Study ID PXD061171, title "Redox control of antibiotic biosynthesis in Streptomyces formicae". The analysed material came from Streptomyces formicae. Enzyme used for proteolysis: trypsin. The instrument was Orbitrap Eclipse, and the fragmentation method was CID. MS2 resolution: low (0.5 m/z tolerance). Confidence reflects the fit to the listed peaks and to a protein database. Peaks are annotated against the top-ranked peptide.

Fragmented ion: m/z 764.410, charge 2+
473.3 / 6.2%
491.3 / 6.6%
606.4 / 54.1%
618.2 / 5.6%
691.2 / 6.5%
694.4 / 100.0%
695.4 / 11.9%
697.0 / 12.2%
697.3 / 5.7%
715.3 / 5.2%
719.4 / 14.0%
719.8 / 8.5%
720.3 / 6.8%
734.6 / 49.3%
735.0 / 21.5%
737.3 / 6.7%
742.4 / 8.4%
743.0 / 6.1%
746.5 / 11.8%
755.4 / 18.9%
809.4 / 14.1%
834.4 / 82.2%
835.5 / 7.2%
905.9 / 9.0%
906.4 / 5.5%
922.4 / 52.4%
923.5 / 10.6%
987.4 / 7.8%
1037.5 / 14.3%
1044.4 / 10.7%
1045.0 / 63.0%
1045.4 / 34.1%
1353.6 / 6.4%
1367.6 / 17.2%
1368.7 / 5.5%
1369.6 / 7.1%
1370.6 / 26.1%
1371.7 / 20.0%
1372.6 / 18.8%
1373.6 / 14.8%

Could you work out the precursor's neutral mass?
Take the m/z, subtract 1.00728, multiply what remains by 2, and you get 1526.805 Da.

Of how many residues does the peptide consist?
Its length is 10 residues.

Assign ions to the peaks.
694.4 y6 | 809.4 y7 | 922.4 y8 | 1037.5 y9 | 491.3 b1 | 606.4 b2 | 719.4 b3 | 834.4 b4 | 1353.6 b9 | 691.2 a3 | 755.4 precursor-H2O++ | 695.4 y6 isotope | 835.5 b4 isotope | 923.5 y8 isotope

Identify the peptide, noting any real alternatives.
(tmtpro)-WDLDGTLTFR
Match confidence: near certain, 99%

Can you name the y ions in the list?
y6, y7, y8 and y9.